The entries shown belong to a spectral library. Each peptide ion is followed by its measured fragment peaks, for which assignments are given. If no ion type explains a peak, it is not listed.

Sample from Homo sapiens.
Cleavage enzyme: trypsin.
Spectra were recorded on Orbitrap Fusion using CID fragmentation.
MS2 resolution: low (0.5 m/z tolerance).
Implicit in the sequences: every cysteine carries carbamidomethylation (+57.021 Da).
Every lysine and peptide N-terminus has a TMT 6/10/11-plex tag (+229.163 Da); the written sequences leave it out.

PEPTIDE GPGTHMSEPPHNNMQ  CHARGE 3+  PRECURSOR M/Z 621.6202
340.3 59 b5^2+
405.6 43 b6^2+
449.2 23 b7^2+
504.8 72 b8-H2O^2+
513.9 100 b8^2+
529.4 49 b13^3+
542.3 27 b4
615.8 69 p-H2O^3+
661.5 15 y11^2+ or b5-H2O
679.4 28 b5 or b11^2+
793.5 21 b13^2+
837.3 66 y7
838.4 30 y7 M+1
P(correct): 0.99